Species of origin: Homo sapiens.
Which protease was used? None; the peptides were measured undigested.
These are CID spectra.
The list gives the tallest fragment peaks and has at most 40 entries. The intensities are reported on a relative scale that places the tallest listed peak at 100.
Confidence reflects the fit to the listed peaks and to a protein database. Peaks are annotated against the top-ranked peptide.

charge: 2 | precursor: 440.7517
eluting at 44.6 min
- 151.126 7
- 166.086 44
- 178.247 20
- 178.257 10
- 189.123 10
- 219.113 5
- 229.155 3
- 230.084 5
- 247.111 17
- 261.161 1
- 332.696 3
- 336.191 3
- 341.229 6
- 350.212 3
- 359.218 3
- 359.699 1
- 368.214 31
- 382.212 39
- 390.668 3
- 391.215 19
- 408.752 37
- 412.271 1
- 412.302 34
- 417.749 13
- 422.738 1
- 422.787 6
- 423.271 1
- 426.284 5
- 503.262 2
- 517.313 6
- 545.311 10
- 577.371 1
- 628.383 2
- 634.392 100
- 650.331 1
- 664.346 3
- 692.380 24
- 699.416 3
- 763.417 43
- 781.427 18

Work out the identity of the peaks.
y2 +AV (189.123), y3 +F (336.191), y5 +KI (577.371), y6 +G (634.392), y7 +M(ox) (781.427), y7 2+ (391.215), b2 +VM(ox) (247.111), b5 +GKI (545.311), b6 +F (692.380), b7 +A (763.417), b7 2+ (382.212), y7-CH4SO 2+ (359.218), b6-CH4SO (628.383), b7-CH4SO (699.416), a5 (517.313), parent-CH4SO 2+ (408.752), internal-FA (219.113), internal-IF (261.161)

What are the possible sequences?
* VM(ox)GKIFAV	firm, 99%

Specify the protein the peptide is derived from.
Kelch-like protein 8 (KLHL8, Q9P2G9), residues 552 to 559.

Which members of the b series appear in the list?
b2, b5, b6 and b7.